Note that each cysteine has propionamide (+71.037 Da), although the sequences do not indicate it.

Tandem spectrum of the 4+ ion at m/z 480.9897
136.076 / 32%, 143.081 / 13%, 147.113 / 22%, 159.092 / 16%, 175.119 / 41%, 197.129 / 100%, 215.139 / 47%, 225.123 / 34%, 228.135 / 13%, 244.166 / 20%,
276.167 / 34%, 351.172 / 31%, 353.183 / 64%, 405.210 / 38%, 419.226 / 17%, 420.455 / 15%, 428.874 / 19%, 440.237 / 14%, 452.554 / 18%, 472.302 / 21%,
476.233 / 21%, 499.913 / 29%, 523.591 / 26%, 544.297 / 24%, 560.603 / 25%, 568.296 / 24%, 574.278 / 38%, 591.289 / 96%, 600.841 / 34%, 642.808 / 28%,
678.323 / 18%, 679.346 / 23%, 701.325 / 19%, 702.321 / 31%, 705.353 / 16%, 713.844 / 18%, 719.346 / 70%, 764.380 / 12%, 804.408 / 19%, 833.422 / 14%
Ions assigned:
- 175.119: y1 +R
- 440.237: y3 +QH
- 568.296: y4 +Q
- 705.353: y5 +H
- 574.278: y8++ +WQQ
- 642.808: y9++ +H
- 428.874: y9+++
- 678.323: y10++ +A
- 452.554: y10+++
- 713.844: y11++ +A
- 476.233: y11+++
- 499.913: y12+++ +A
- 523.591: y13+++ +A
- 225.123: b2 +(pyro)-QL
- 353.183: b3 +Q
- 197.129: a2
- 143.081: int AA
- 159.092: imm(W)
Rank 1: (pyro)-QLQAAAAHWQQHQQHR, very high
Chemical formula: C83H121N31O23; Monoisotopic mass: 1919.9252 Da; Share of listed intensity explained: 45%; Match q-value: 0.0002; From protein: YLP motif-containing protein 1 (YLPM1, P49750); Position in protein: 382-397

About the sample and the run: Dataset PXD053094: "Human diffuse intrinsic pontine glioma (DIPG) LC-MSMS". The sample analysed here came from Homo sapiens. Experimental condition: material: anti-Flag immunoprecipitate from whole-cell lysate; extract: Flag affinity pull-down, SDS-PAGE gel bands. Digestion was done with trypsin. The peptide ions were fragmented by HCD; the mass spectrometer was Q Exactive HF.